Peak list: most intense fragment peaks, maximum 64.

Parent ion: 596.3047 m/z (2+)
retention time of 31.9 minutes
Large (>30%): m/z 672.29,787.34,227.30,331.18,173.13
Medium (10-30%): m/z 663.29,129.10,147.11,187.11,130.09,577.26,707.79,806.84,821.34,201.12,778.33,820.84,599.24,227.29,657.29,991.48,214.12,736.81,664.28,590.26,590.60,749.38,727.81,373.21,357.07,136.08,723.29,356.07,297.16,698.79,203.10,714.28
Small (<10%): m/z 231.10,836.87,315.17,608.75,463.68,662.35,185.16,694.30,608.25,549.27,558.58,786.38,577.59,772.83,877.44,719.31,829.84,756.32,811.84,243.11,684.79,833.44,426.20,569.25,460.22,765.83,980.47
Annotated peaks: y1 = 147.11, y4 = 549.27, y5 = 662.35, y6 = 749.38, y7 = 877.44, y8 = 991.48, b2 = 201.12, b3 = 315.17, y1-H2O = 129.10, y1-NH3 = 130.09, y2-H2O = 331.18, y3-H2O = 460.22, b3-H2O = 297.16, b4-NH3 = 426.20, a2 = 173.13
Proposed peptide: SLNQSLAEW[Oxidation]K
ID confidence: leaning
Measured neutral mass: 1190.595 Da

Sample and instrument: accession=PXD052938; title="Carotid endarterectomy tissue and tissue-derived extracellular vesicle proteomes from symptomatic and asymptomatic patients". The sample originates from Homo sapiens. Proteins were proteolysed with trypsin. Fragment spectra were generated by HCD and measured on Orbitrap Exploris 480.